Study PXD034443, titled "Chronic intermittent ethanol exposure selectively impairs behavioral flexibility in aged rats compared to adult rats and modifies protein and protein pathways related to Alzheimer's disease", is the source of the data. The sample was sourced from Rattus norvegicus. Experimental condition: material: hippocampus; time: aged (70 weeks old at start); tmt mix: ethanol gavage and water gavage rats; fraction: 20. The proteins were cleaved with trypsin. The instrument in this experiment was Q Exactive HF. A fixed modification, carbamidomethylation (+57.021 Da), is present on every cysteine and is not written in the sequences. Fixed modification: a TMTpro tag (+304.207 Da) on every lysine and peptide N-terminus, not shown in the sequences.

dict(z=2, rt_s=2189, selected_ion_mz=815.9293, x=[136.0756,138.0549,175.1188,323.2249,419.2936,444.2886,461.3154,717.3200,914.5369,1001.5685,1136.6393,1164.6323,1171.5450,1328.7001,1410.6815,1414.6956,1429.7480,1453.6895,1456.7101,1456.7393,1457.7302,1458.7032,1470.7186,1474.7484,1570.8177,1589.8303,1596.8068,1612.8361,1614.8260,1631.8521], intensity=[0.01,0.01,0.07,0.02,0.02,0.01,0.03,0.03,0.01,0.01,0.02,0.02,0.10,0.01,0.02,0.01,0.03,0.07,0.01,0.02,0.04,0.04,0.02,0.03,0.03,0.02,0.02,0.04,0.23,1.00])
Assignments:
175.12 y1 +R
717.32 y5
461.32 b1 +R
914.54 b5
1001.57 b6 +S
1164.63 b7 +Y
1456.74 b9 +YE
1136.64 a7
136.08 imm(Y)
Putative peptide: RPNLESYYER
Match confidence: very likely, 90%
Could also be: none found
Molecular formula: C66[13C]7H112N18[15N]2O22; Intensity explained: 11%; Cleavages seen: 5 of 9; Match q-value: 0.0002; Protein: Ganglioside-induced differentiation-associated protein 1 (Gdap1, D4A5X7); Taxon: Rattus norvegicus; Precursor neutral mass: 1629.844 Da; Stretches of unproven order: P2-E5, Y8-E9